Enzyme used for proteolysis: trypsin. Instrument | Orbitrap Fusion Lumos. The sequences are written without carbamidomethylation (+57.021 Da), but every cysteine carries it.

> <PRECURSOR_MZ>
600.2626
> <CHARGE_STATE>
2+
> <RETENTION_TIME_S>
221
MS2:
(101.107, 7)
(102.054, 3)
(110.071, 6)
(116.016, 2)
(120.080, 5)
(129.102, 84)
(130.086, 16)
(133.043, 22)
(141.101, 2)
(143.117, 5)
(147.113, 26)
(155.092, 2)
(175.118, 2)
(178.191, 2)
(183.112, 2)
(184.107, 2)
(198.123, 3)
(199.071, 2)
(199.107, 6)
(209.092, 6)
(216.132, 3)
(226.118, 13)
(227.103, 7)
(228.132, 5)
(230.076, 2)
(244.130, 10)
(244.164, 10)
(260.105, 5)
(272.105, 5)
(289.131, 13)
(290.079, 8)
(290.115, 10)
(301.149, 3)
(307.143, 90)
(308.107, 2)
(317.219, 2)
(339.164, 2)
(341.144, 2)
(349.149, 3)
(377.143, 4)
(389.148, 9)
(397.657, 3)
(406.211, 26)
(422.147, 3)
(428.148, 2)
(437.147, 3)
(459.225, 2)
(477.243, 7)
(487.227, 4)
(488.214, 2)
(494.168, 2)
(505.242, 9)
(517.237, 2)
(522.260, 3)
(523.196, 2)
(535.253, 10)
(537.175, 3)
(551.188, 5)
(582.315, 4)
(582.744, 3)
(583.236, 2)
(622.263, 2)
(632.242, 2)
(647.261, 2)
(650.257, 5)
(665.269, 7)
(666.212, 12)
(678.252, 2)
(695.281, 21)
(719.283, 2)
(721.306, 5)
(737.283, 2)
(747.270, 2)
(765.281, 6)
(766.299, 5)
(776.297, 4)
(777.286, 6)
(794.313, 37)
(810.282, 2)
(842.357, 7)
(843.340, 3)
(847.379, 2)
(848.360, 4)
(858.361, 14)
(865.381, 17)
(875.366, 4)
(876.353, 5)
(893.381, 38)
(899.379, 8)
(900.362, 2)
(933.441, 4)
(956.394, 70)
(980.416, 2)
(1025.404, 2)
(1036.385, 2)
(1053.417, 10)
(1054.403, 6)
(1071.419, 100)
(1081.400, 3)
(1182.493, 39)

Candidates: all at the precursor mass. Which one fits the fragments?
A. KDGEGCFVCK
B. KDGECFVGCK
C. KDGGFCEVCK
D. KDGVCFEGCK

Answer: C
Matched ions (b and y): 12 for A, 10 for B, 17 for C and 9 for D.

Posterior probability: 99%
Fragment matches:
m/z 101.107: a1
m/z 102.054: E immonium
m/z 120.080: F immonium
m/z 129.102: y1-H2O
m/z 130.086: y1-NH3
m/z 133.043: C(cam) immonium
m/z 147.113: y1
m/z 216.132: a2
m/z 226.118: b2-H2O
m/z 227.103: b2-NH3
m/z 230.076: internal-DGG
m/z 244.130: b2
m/z 260.105: internal-VC
m/z 289.131: y2-H2O
m/z 290.079: internal-CE
m/z 290.115: y2-NH3
m/z 301.149: b3
m/z 307.143: y2
m/z 308.107: internal-FC
m/z 341.144: b4-NH3
m/z 377.143: internal-DGGF
m/z 389.148: b7-NH3²⁺
m/z 397.657: b7²⁺
m/z 406.211: y3
m/z 422.147: internal-GGFC
m/z 437.147: internal-FCE
m/z 477.243: a5
m/z 487.227: b5-H2O
m/z 488.214: b5-NH3
m/z 494.168: internal-GFCE
m/z 505.242: b5
m/z 517.237: y4-H2O
m/z 535.253: y4
m/z 647.261: b6-H2O
m/z 665.269: b6
m/z 678.252: y5-NH3
m/z 695.281: y5
m/z 776.297: b7-H2O
m/z 777.286: b7-NH3
m/z 794.313: b7
m/z 842.357: y6
m/z 865.381: a8
m/z 875.366: b8-H2O
m/z 876.353: b8-NH3
m/z 893.381: b8
m/z 899.379: y7
m/z 956.394: y8
m/z 1036.385: b9-NH3
m/z 1053.417: b9
m/z 1054.403: y9-NH3
m/z 1071.419: y9